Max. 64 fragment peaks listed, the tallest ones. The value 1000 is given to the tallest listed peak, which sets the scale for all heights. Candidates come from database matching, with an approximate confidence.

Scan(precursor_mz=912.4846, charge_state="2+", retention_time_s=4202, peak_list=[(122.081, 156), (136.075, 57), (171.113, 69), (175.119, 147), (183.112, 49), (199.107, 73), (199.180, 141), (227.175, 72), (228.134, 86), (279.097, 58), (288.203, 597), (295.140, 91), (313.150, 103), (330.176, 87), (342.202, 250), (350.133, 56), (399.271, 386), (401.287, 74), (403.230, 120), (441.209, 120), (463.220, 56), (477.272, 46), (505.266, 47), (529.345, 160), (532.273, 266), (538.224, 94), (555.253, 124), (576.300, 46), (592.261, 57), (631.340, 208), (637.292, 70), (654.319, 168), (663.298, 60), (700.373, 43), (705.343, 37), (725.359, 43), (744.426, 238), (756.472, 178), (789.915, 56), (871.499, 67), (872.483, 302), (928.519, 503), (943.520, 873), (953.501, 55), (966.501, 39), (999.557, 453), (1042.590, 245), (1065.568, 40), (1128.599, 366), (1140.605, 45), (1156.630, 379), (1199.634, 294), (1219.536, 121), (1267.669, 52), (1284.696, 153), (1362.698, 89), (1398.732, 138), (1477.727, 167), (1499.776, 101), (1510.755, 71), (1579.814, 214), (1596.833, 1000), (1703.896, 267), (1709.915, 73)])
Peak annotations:
175.119 → y1
288.203 → y2
403.230 → y3
532.273 → y4
631.340 → y5
744.426 → y6
872.483 → y7
943.520 → y8
1042.590 → y9
1156.630 → y10
1284.696 → y11
1398.732 → y12
1499.776 → y13
1596.833 → y14
1709.915 → y15
228.134 → b2
1267.669 → y11-NH3
1579.814 → y14-NH3
789.915 → y14-H2O^2
171.113 → internal VA
199.107 → internal PT
295.140 → internal PTN-H2O
313.150 → internal PTN
342.202 → internal LVE
441.209 → internal PTNQ
555.253 → internal PTNQN
654.319 → internal PTNQNV
Interpretation: NLPTNQNVAQLVEDLR, confident, 99%
Modifications: none | Calculated monoisotopic mass: 1822.9537 Da | Explained intensity: 57% | Bond coverage: 15 of 15 | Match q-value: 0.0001 | Species: Staphylococcus aureus | Neutral mass: 1822.955 Da

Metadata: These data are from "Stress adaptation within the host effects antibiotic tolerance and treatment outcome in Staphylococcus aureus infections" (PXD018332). Sample origin: Staphylococcus aureus. Insoluble protein fraction digested with trypsin by microwave-assisted digestion (60°C, 30 min), dried, dissolved in 0.1% formic acid; nanoAcquity UPLC coupled to Q Exactive, HCD fragmentation. Recorded for this sample: extract: insoluble protein fraction, trypsin digest. Digestion was done with trypsin. The mass spectrometer was Q Exactive.